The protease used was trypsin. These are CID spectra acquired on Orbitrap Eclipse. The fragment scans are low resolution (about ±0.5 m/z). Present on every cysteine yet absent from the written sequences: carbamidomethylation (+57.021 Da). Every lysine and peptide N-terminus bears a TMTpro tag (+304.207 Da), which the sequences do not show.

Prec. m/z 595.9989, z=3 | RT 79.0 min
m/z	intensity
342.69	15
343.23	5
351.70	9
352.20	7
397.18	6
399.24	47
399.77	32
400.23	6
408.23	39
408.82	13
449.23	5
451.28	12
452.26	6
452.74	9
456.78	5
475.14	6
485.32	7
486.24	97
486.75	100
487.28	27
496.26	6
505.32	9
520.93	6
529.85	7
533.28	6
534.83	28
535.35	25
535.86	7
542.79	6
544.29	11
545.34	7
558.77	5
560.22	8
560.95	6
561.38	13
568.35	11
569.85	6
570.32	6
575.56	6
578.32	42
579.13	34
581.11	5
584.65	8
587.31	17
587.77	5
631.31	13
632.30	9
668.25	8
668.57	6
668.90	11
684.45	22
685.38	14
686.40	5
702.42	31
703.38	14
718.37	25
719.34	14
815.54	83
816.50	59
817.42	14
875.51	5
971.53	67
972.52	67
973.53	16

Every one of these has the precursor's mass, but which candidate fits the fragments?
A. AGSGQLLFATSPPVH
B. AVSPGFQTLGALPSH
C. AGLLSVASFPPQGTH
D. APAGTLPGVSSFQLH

APAGTLPGVSSFQLH, candidate D.

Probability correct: 99%
Interpreted peaks: [(397.18, "y3+"), (456.78, "b7++"), (485.32, "b8++"), (486.24, "y9++"), (534.83, "b9++"), (542.79, "y10++"), (544.29, "y4+"), (578.32, "b10++"), (631.31, "y5+"), (684.45, "b5-H2O+"), (702.42, "b5+"), (703.38, "b5+ M+1"), (718.37, "y6+"), (719.34, "y6+ M+1"), (815.54, "b6+"), (971.53, "y9+")]